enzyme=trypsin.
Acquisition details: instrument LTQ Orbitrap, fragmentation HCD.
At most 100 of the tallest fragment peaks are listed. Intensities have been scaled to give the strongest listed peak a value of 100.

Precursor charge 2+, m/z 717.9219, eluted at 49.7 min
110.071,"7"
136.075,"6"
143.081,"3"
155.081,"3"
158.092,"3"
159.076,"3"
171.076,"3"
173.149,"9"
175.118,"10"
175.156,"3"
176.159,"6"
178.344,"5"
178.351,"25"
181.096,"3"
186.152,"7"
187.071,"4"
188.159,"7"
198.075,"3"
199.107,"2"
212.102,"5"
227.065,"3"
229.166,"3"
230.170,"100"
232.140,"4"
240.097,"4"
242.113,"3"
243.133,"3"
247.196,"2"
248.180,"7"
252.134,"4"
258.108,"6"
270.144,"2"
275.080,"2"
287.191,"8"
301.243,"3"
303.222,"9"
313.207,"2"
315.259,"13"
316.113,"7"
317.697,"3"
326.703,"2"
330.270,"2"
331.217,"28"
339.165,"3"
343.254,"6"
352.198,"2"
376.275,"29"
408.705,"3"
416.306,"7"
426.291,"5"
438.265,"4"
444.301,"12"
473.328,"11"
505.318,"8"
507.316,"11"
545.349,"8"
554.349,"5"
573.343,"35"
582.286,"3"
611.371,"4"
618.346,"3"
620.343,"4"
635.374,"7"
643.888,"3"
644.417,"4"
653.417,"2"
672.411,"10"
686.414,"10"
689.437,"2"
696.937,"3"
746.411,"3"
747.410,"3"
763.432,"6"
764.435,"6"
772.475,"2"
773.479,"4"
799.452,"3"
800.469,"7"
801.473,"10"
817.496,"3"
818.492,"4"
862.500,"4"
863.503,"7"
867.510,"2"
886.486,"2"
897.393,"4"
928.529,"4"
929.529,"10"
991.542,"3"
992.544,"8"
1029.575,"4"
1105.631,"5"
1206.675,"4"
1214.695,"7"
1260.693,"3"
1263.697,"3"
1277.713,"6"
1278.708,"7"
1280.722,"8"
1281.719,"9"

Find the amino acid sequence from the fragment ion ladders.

Precursor (2+) at m/z 717.9219: neutral mass 1433.829 Da.

y series | from C-terminus | start H2O + H+ (19.018):
y1 376.275: +357.257 = K(+229.16)
y2 507.316: +131.041 = M
y3 635.374: +128.058 = Q
y4 763.432: +128.058 = Q
y5 862.500: +99.068 = V
y6 991.542: +129.042 = E
Delta (MH+ - last y): 443.29 = possibly L/I + T, after taking off the terminal +229.16

Starting from a proton (1.007), the b series reads from the N-terminus:
b1 331.217: +330.210 = T with the terminal +229.16
b2 444.301: +113.084 = L/I
b3 573.343: +129.042 = E
b4 672.411: +99.068 = V
b5 800.469: +128.058 = Q
b6 928.529: +128.060 = Q
What is left from the last b ion to MH+ less water: 488.30 = possibly K(+229.16) + M

Calculated mass 1433.832 Da; matched peptide (tmt)-TIEVQQMK(tmt). These steps cannot tell L from I.

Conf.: 0.99
Peaks accounted for: 230.170 (cleaved tag), 573.343 (b3), 376.275 (y1), 331.217 (b1), 444.301 (b2), 507.316 (y2), 672.411 (b4), 303.222 (a1), 545.349 (a3), 635.374 (y3), 800.469 (b5), 416.306 (a2), 763.432 (y4), 426.291 (b2-H2O), 644.417 (a4), 928.529 (b6), 862.500 (y5), 991.542 (y6), 746.411 (y4-NH3), 618.346 (y3-NH3), 772.475 (a5)